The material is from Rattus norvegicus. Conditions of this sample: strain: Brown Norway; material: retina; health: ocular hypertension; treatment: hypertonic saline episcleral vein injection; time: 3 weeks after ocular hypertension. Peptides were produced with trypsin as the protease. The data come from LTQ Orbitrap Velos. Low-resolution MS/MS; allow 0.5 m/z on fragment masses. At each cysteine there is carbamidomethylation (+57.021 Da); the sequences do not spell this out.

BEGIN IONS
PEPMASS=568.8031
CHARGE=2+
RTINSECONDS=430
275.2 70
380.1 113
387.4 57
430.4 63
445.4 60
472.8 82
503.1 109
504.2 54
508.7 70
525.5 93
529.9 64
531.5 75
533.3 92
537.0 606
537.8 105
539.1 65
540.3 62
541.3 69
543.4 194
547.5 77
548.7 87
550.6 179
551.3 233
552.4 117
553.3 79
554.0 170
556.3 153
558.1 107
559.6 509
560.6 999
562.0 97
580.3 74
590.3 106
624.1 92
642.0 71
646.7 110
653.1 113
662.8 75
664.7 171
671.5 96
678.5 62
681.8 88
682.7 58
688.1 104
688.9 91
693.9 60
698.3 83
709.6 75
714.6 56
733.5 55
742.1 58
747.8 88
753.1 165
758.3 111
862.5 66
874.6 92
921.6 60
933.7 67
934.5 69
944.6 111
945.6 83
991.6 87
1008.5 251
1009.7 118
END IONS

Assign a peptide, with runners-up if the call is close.
* KSVM[Oxidation]SLAEAGK (confidence 0.98)

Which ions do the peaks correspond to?
275.2 y3; 559.6 parent-H2O++; 560.6 parent-NH3++; 733.5 b7; 862.5 b8; 921.6 y9; 933.7 b9; 1008.5 y10; 1009.7 y10 13C